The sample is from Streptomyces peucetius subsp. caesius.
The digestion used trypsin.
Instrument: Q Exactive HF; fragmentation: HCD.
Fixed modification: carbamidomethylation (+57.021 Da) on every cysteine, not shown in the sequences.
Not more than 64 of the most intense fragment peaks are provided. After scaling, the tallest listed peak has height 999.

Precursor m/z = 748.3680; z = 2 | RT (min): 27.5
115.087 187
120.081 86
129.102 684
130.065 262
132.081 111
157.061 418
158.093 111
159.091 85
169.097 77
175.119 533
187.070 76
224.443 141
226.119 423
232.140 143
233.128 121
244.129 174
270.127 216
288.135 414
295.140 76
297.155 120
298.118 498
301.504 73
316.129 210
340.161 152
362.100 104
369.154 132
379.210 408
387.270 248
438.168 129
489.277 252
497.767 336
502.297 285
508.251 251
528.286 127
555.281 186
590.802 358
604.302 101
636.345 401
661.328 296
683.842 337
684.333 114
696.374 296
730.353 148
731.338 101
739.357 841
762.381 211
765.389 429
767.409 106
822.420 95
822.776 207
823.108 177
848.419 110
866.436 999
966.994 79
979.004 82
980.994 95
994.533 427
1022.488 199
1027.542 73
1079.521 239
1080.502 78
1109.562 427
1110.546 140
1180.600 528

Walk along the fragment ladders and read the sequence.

Precursor neutral mass is 1494.721 Da (m/z 748.3680, charge state 2+).

y fragments, read from the C-terminus, starting with one water and one proton (19.018):
y1 175.119: +156.101 = R
y2 232.140: +57.021 = G
y3 379.210: +147.070 = F
y4 508.251: +129.041 = E
y5 636.345: +128.094 = K
y6 765.389: +129.044 = E
y7 866.436: +101.047 = T
y8 994.533: +128.097 = K
y9 1109.562: +115.029 = D
y10 1180.600: +71.038 = A
Gap from the last y ion to MH+: 315.13 = a gap consistent with E + W

The b ladder begins at 1.007 (a proton) and is read from the N-terminus:
b2 316.129: +315.122 = a gap consistent with E + W
b 731.338: +415.209 = an open gap

Putting the steps together: {315.122}ADKTEKEFGR. This is not a full sequence.

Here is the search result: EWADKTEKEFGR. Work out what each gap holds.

Gap 315.122 -> EW (315.122)
The whole peptide comes to 1494.710 Da, against 1494.721 measured.

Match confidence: 0.99
Ion assignments: imm F (120.081), y1-NH3 (158.093), imm W (159.091), y1 (175.119), internal AD (187.070), y2 (232.140), internal DK (244.129), a2 (288.135), b2-H2O (298.118), b2 (316.129), b3-H2O (369.154), y3 (379.210), y8(2+) (497.767), y4 (508.251), y9(2+) (555.281), y10(2+) (590.802), y5 (636.345), y11(2+) (683.842), b6 (731.338), precursor-H2O(2+) (739.357), y6 (765.389), y7-H2O (848.419), y7 (866.436), y8 (994.533), y9 (1109.562), y10 (1180.600)